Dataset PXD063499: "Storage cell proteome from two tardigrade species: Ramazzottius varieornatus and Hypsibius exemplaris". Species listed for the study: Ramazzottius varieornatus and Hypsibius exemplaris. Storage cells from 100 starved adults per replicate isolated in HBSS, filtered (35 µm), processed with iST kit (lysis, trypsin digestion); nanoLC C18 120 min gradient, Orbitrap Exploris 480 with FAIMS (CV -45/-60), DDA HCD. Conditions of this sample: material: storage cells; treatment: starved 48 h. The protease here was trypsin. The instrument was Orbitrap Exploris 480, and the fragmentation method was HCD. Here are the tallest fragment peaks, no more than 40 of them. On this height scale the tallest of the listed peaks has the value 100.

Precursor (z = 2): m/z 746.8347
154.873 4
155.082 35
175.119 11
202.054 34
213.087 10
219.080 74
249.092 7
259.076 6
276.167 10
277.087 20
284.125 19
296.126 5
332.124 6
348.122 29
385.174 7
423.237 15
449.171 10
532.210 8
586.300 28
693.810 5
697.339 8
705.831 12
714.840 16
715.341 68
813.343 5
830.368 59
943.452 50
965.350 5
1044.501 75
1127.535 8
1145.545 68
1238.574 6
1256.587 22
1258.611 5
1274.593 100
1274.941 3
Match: AM[Oxidation]ETTLDEYFTR, 99%
Modified residues: oxidation on M2
Chemical formula: C64H97N15O24S
Calculated mass: 1491.6552 Da
Explained intensity: 88%
Backbone bonds with an ion: 10 of 11
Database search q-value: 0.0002
Protein: Uncharacterized protein (RvY_00618-1, A0A1D1UEB5)
Position in protein: 800-811
Observed mass: 1491.655 Da
Residues the ladder does not order: A1-M2
Peak assignments: b2-CH4SO = 155.082 | y1 = 175.119 | b2 = 219.080 | int. M[Oxidation]E-CO = 249.092 | int. M[Oxidation]E-H2O = 259.076 | y2 = 276.167 | int. M[Oxidation]E = 277.087 | b3-CH4SO = 284.125 | b3 = 348.122 | b4-CH4SO = 385.174 | y3 = 423.237 | b4 = 449.171 | b5-H2O = 532.210 | y4 = 586.300 | parent-CH4SO^2+ = 714.840 | y5 = 715.341 | y6-NH3 = 813.343 | y6 = 830.368 | y7 = 943.452 | y8 = 1044.501 | y9-H2O = 1127.535 | y9 = 1145.545 | y10-H2O = 1256.587 | y10 = 1274.593